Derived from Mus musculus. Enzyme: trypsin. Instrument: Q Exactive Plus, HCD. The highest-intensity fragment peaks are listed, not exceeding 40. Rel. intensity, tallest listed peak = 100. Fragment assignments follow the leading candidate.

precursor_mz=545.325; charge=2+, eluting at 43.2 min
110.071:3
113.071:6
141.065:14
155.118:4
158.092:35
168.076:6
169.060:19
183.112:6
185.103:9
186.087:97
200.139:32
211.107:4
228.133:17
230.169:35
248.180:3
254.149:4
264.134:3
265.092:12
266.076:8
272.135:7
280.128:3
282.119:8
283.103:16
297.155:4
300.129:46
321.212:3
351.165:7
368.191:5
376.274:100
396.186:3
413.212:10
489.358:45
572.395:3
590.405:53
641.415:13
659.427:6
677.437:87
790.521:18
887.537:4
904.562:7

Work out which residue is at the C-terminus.
That is lysine (K).

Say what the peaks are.
158.092: a2
168.076: b2-H2O
169.060: b2-NH3
186.087: b2
200.139: int(NL-CO)
228.133: int(NL)
230.169: cleaved tag
272.135: a3
282.119: b3-H2O
283.103: b3-NH3
300.129: b3
376.274: y1
396.186: b4-NH3
413.212: b4
489.358: y2
572.395: y3-H2O
590.405: y3
659.427: y4-H2O
677.437: y4
790.521: y5
887.537: y6-NH3
904.562: y6

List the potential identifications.
NANLSTIK(tmt)
Confidence: 99%
Alternative assignments: none found